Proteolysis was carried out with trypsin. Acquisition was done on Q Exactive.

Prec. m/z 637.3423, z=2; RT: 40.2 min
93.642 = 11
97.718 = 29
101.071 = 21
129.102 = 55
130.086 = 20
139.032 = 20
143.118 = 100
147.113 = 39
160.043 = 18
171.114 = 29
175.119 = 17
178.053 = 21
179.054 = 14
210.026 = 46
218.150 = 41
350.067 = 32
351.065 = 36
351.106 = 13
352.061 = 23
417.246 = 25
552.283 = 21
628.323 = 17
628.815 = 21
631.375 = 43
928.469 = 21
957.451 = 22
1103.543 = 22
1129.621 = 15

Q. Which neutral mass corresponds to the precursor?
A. M = (m/z − 1.00728) × 2 = 1272.670 Da.

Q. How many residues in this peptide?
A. 12 residues.

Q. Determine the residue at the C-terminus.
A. K, lysine.

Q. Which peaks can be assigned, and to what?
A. imm(Q) = 101.071; y1-H2O = 129.102; y1-NH3 = 130.086; a2 = 143.118; y1 = 147.113; b2 = 171.114; y2 = 218.150; y4 = 417.246; y10(2+) = 552.283; y6 = 631.375; b9 = 928.469

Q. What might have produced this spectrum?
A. GIDDNKTLAQAK - high, 99%

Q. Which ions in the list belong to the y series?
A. y1, y2, y4, y6 and y10.

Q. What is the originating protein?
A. Histone deacetylase complex subunit SAP18 (Bin1, Q9VEX9), residues 112 to 123.

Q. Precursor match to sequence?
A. The error is +2.1 ppm relative to the theoretical m/z of 637.3410.

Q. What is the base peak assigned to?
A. The signal at m/z 143.118 is annotated a2: the first 2 residues (GI), charge 1+, minus CO.